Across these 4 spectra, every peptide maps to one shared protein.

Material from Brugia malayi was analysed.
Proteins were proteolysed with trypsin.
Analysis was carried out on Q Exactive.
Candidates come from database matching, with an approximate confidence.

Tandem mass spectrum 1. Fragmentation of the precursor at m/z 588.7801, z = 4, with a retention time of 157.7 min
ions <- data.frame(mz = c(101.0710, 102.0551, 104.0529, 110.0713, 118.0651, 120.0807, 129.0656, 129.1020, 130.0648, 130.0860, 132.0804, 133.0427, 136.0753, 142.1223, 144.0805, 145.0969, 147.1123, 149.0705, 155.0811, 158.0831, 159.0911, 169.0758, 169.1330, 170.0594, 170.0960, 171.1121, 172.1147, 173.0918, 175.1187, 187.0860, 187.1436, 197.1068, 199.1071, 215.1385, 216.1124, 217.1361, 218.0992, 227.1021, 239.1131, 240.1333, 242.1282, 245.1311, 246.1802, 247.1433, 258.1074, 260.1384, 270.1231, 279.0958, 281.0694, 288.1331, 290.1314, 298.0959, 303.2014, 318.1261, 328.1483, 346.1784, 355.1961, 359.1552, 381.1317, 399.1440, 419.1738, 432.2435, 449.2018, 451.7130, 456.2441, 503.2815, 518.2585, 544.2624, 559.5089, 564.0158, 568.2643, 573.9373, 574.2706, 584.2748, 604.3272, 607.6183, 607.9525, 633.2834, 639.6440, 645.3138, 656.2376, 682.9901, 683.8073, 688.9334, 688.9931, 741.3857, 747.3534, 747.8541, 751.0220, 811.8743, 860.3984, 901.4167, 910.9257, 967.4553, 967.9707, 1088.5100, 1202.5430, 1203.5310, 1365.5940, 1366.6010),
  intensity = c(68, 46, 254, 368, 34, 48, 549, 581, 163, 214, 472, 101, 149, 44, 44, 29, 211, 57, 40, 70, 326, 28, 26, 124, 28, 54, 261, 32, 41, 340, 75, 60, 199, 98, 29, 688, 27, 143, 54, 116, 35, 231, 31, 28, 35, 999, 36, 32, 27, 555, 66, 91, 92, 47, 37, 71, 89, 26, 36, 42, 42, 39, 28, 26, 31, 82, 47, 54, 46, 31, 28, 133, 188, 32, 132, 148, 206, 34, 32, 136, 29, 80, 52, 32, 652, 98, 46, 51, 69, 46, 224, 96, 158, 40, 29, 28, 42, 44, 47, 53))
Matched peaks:
147.11  y1
246.18  y2
303.20  y3
432.24  y4
503.28  y5
604.33  y6
741.39  y7
901.42  y8
544.26  y10^2
1202.54  y11
1365.59  y12
747.35  y13^2
811.87  y14^2
860.40  y15^2
573.94  y15^3
910.93  y16^2
607.62  y16^3
645.31  y17^3
688.99  y18^3
751.02  y19^3
288.13  b2
419.17  b3
129.10  y1-H2O
130.09  y1-NH3
270.12  b2-H2O
260.14  a2
584.27  parent-H2O^4
145.10  internal TA-CO
155.08  internal TA-H2O
171.11  internal TP-CO
173.09  internal TA
187.14  internal IT-CO
199.11  internal TP
215.14  internal IT
217.14  internal MI-CO
227.10  internal PE
239.11  internal HT
245.13  internal MI
258.11  internal AEG
279.10  internal YD
290.13  internal WM-CO
298.10  internal C[+57.0215]H
318.13  internal WM
328.15  internal TPE
346.18  internal MIT
355.20  internal PEK
359.16  internal TAEG
381.13  internal C[+57.0215]HT-H2O
399.14  internal C[+57.0215]HT
456.24  internal TPEK
518.26  internal PEKY
633.28  internal PEKYD
102.06  immonium E
104.05  immonium M
110.07  immonium H
133.04  immonium C(cam)
136.08  immonium Y
159.09  immonium W
574.27  y15^3 iso1
607.95  y16^3 iso1
747.85  y13^2 iso1
1366.60  y12 iso1
Sequences that fit:
- TWMITPEKYDSVC[+57.0215]HTAEGVK [very high]

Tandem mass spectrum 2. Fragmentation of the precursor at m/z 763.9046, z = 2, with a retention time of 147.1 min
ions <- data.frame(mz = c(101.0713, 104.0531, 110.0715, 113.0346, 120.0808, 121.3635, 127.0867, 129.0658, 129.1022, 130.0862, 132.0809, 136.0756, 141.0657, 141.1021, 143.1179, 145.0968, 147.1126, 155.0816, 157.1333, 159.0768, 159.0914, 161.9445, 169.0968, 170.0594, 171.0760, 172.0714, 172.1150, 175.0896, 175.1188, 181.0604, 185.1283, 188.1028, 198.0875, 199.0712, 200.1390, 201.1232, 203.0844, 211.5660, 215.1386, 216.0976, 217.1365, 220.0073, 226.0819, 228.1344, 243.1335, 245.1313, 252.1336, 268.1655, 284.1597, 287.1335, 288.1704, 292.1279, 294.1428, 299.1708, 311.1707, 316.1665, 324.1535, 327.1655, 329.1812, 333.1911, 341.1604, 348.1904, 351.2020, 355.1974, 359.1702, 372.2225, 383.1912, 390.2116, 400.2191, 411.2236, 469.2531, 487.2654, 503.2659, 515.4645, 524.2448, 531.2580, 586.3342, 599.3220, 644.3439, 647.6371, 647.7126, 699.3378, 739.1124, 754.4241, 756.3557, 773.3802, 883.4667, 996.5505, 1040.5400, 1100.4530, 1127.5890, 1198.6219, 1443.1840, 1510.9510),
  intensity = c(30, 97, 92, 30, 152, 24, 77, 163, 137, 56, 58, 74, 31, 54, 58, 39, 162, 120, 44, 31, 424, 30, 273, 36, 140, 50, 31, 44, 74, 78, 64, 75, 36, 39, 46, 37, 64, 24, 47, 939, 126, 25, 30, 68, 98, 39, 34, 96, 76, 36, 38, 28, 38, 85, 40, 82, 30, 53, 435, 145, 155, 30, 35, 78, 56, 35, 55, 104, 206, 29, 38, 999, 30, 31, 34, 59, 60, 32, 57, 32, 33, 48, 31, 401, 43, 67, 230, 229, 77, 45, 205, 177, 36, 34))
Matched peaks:
147.11  y1
333.19  y2
390.21  y3
487.27  y4
586.33  y5
754.42  y7
883.47  y8
996.55  y9
1127.59  y10
1198.62  y11
216.10  b2
329.18  b3
400.22  b4
531.26  b5
644.34  b6
773.38  b7
1040.54  b10
129.10  y1-H2O
130.09  y1-NH3
316.17  y2-NH3
469.25  y4-H2O
198.09  b2-H2O
199.07  b2-NH3
311.17  b3-H2O
383.19  b4-NH3
756.36  b7-NH3
188.10  a2
372.22  a4
503.27  a5
127.09  internal PG-CO
141.10  internal PA-CO
155.08  internal PG
157.13  internal LA-CO
169.10  internal PA
175.09  internal AM-CO
185.13  internal LA
200.14  internal NL-CO
203.08  internal AM
215.14  internal LE-CO
217.14  internal ML-CO
228.13  internal NL
243.13  internal LE
245.13  internal ML
268.17  internal PAV
299.17  internal NLA
341.16  internal PGW
411.22  internal LEPA
104.05  immonium M
159.09  immonium W
Sequences that fit:
- TNLAMLEPAVPGWK [very high]

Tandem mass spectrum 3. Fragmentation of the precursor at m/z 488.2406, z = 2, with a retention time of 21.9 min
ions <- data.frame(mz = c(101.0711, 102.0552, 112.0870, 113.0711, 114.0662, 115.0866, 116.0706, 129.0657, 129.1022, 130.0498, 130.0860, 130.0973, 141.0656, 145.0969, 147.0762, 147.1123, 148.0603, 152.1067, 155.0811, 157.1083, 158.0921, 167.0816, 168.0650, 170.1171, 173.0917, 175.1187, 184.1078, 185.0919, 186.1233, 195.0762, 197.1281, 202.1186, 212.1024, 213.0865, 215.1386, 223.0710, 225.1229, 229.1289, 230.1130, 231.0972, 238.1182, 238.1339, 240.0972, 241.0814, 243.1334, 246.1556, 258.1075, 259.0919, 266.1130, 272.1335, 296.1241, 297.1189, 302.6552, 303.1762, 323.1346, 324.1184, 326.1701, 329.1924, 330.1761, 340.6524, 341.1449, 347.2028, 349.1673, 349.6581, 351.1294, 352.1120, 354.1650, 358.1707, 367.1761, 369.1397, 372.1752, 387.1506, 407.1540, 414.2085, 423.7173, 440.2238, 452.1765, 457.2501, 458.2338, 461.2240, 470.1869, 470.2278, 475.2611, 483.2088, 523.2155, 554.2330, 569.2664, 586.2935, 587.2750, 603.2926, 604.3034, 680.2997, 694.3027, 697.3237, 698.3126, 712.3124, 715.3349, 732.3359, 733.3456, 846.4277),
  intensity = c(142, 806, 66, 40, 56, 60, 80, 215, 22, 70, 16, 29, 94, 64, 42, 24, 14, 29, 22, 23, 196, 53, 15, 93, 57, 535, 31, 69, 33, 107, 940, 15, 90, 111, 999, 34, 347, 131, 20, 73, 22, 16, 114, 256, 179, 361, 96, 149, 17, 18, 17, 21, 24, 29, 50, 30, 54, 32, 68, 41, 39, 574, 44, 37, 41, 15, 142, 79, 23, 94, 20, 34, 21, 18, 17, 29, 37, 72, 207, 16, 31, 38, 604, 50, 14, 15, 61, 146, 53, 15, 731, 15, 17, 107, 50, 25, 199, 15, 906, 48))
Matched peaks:
175.12  y1
246.16  y2
347.20  y3
475.26  y4
238.13  y4^2
604.30  y5
302.66  y5^2
733.35  y6
367.18  y6^2
846.43  y7
423.72  y7^2
243.13  b2
372.18  b3
157.11  y1-H2O
158.09  y1-NH3
229.13  y2-NH3
329.19  y3-H2O
330.18  y3-NH3
457.25  y4-H2O
458.23  y4-NH3
586.29  y5-H2O
587.28  y5-NH3
715.33  y6-H2O
358.17  y6-H2O^2
225.12  b2-H2O
354.17  b3-H2O
483.21  b4-H2O
712.31  b6-H2O
102.06  a1
215.14  a2
145.10  internal TA-CO
155.08  internal TA-H2O
173.09  internal TA
202.12  internal QT-CO
212.10  internal QT-H2O
230.11  internal QT
231.10  internal EE-CO
240.10  internal EQ-H2O
241.08  internal EE-H2O
258.11  internal EQ
259.09  internal EE
369.14  internal EEQ-H2O
387.15  internal EEQ
101.07  immonium Q
112.09  immonium R-NH3
Sequences that fit:
- ELEEQTAR [very high]

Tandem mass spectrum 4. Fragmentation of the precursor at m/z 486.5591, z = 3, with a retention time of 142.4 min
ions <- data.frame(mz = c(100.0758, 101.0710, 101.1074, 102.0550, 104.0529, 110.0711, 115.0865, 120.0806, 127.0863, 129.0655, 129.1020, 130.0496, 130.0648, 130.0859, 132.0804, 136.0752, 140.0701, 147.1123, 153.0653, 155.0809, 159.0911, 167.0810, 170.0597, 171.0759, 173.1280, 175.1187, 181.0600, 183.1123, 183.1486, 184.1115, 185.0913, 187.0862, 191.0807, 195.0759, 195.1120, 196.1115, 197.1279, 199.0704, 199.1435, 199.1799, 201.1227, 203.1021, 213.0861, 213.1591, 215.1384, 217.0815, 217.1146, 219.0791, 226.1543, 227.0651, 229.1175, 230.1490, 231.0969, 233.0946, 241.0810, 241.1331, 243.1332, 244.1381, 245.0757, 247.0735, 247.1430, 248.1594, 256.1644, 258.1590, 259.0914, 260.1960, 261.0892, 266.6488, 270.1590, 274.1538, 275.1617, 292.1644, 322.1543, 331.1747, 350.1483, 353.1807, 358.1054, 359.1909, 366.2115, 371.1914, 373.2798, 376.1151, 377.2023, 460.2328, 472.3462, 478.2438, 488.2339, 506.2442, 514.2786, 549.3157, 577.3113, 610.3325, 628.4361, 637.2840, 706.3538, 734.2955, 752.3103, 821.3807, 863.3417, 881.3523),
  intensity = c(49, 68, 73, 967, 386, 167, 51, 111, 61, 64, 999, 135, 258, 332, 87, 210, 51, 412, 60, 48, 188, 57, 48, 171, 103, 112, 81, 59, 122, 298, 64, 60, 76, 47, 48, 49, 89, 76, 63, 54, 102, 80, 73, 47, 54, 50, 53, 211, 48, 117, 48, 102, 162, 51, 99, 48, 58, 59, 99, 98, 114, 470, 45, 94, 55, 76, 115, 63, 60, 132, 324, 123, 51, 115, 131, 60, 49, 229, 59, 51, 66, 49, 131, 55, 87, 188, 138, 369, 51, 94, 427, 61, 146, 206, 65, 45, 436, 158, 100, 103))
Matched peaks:
147.11  y1
248.16  y2
377.20  y3
506.24  y4
637.28  y5
752.31  y6
881.35  y7
292.16  b2
478.24  b3
577.31  b4
706.35  b5
821.38  b6
129.10  y1-H2O
130.09  y1-NH3
230.15  y2-H2O
359.19  y3-H2O
488.23  y4-H2O
734.30  y6-H2O
863.34  y7-H2O
274.15  b2-H2O
460.23  b3-H2O
101.11  a1
549.32  a4
358.11  internal EDM-H2O
376.12  internal EDM
102.06  immonium E
104.05  immonium M
136.08  immonium Y
159.09  immonium W
Sequences that fit:
- KYWVEDMEETK [very high]

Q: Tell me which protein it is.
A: Phosphoenolpyruvate carboxykinase [GTP] (bma-pck-1, A0A0J9XT10).

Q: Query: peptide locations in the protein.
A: TWMITPEKYDSVCHTAEGVK (159-178), TNLAMLEPAVPGWK (361-374), KYWVEDMEETK (654-664), ELEEQTAR (682-689).

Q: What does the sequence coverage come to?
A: 53 of its 694 residues (8%).